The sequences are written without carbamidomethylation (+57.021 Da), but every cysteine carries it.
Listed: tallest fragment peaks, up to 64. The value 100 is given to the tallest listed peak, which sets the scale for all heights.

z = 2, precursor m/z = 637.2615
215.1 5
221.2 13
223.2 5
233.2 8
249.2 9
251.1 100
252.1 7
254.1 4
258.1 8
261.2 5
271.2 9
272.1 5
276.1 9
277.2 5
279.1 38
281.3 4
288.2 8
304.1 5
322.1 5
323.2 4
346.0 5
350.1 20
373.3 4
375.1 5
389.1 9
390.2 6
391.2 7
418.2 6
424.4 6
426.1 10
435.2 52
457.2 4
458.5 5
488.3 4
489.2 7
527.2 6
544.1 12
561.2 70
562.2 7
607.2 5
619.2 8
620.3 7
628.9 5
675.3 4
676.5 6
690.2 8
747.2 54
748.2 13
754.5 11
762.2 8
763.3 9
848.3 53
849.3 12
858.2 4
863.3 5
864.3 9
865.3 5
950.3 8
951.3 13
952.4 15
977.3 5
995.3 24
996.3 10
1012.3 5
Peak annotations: 304.1: y2+ +ER | 561.2: y4+ +PC | 690.2: y5+ +E | 747.2: y6+ +G | 848.3: y7+ +T | 995.3: y8+ +F | 279.1: b2+ +DY | 426.1: b3+ +F | 527.2: b4+ +T | 544.1: y4-NH3+ | 977.3: y8-H2O+ | 251.1: a2+ | 562.2: y4+ isotope | 748.2: y6+ isotope | 849.3: y7+ isotope | 996.3: y8+ isotope
Possible sequences:
1) DYFTGEPCER (prob. 0.99)
Calculated mass: 1272.5081 Da | Mass error: +0.3 ppm | Bond coverage: 6 of 9 | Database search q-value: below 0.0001 | Species: Bacillus subtilis

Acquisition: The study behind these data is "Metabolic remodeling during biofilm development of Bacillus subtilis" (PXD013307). Species of origin: Bacillus subtilis subsp. subtilis NCIB 3610 = ATCC 6051 = DSM 10. Sample details: strain: NCIB 3610; material: pellicle biofilm cells; time: 28 h. Proteolytic enzyme: trypsin. Fragmentation mode: HCD. The fragment scans are low resolution (about ±0.5 m/z).